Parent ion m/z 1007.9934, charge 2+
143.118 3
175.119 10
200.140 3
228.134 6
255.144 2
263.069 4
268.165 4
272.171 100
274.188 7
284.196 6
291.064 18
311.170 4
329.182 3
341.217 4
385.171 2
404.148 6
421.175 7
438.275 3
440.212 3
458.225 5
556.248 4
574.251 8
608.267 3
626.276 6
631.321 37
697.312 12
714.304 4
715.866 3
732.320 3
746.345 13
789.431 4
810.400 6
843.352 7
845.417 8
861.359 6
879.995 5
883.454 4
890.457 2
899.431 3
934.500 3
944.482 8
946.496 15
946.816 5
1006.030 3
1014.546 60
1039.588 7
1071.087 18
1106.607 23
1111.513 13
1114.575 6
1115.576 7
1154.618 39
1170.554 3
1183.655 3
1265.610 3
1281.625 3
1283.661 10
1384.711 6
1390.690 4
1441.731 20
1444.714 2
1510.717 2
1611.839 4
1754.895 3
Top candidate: [Carbamyl]-C[Carbamidomethyl]EIKGTEPIVVDPFDPR, probability 0.85
Mods: carbamylation on the N-terminus and carbamidomethylation on C1
Formula: C88H139N23O29S
Calculated monoisotopic mass: 2013.9830 Da
Precursor error: -5.3 ppm
Share of listed intensity explained: 42%
Bonds covered: 10 of 16
Measured neutral mass: 2013.972 Da
Annotated peaks:
y2: 272.171
y10: 1154.618
y5: 631.321
y13: 1441.731
y6: 746.345
y1: 175.119
y11: 1283.661
y7: 845.417
y8: 944.482
y12: 1384.711
y2-NH3: 255.144
int(GTEP): 385.171

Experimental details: The sample was obtained from Homo sapiens. Sample conditions: run type: fraction series; strain: Jurkat; material: cell lysate; extract: ubiquitinated peptides (COFRADIC enrichment); method: Q Exactive. Protein cleavage by trypsin. These are HCD spectra.